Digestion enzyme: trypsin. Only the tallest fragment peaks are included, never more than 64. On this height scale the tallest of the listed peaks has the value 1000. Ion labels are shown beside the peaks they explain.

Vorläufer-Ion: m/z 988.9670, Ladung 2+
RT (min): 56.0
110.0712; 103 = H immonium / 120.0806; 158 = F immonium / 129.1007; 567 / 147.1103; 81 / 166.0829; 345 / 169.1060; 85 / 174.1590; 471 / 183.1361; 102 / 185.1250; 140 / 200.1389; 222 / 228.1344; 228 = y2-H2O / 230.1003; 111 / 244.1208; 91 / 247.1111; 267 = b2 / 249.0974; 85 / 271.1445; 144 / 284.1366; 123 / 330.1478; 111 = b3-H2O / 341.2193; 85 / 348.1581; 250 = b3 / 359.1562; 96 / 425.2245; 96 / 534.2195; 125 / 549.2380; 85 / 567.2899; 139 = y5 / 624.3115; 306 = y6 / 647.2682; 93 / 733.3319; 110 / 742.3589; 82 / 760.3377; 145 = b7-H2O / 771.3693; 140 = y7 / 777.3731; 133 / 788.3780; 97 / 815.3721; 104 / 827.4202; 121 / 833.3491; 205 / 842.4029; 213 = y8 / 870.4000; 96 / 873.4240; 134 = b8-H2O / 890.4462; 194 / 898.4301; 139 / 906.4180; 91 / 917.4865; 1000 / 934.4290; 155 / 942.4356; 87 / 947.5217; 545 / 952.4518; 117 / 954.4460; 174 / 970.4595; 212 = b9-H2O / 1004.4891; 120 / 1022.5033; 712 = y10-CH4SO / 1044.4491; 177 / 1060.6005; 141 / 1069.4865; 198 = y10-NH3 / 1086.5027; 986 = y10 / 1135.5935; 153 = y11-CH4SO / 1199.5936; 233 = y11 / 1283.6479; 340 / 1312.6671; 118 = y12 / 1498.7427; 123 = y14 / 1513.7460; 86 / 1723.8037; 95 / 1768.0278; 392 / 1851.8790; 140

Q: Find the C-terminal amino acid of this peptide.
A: N = asparagine.

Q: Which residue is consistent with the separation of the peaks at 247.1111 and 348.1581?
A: The difference is 101.0470, which corresponds to threonine (T), residue mass 101.0477.

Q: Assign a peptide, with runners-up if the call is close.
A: VM[Oxidation]TMGELLPM[Oxidation]AFGPSHLN (confidence 99%)

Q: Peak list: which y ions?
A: y5, y6, y7, y8, y10, y11, y12 and y14.

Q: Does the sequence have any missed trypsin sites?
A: Count: 0.

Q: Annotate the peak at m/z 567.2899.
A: m/z 567.2899 is y5: the last 5 residues (PSHLN), charge 1+.

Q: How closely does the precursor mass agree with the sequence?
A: theoretical_mz=988.9676; error=-0.6 ppm.